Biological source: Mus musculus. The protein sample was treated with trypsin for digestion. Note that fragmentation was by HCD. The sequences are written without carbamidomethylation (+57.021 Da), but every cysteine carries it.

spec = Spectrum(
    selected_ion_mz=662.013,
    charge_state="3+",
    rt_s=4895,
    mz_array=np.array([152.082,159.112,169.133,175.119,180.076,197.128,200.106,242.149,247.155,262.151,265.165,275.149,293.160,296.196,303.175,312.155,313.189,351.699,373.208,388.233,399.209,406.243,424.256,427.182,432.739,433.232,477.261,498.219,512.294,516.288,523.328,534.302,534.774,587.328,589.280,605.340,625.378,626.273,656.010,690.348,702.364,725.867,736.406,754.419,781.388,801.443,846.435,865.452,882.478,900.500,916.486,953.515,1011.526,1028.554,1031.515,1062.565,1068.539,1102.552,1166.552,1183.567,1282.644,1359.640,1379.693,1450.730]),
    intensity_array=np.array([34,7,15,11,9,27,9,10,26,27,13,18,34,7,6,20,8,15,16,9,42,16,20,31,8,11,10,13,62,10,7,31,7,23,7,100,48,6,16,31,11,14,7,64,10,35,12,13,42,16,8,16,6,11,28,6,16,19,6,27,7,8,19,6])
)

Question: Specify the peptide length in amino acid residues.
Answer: 17 residues long.

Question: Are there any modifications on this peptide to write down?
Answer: Yes, modified as follows: acetylation on the N-terminus.

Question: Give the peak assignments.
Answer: 152.082: a1, 169.133: int(PV-CO), 175.119: y1, 180.076: b1, 197.128: int(PV), 200.106: y3²⁺, 242.149: int(LQ), 262.151: y2, 265.165: a2, 275.149: b2-H2O, 293.160: b2, 303.175: b5²⁺, 312.155: int(PVD), 313.189: y5²⁺, 351.699: b6²⁺, 388.233: b3-H2O, 399.209: y3, 406.243: b3, 427.182: int(PVDD), 432.739: y7-H2O²⁺, 433.232: y7-NH3²⁺, 477.261: y8²⁺, 498.219: int(PVDDA), 512.294: y4, 516.288: b4-H2O, 534.302: b4, 534.774: y9²⁺, 587.328: b5-H2O, 605.340: b5, 625.378: y5, 626.273: int(PVDDAQ), 656.010: parent-H2O³⁺, 690.348: y12²⁺, 725.867: y13²⁺, 736.406: y6-H2O, 754.419: y6, 781.388: y14-NH3²⁺, 846.435: y15²⁺, 865.452: y7-NH3, 882.478: y7, 916.486: b8, 953.515: y8, 1031.515: b9, 1068.539: y9, 1102.552: b10, 1166.552: y10-NH3, 1183.567: y10, 1282.644: y11, 1359.640: b12, 1379.693: y12, 1450.730: y13

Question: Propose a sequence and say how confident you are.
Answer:
* [Acetyl]-HLLQAPVDDAQEILHSR (90%)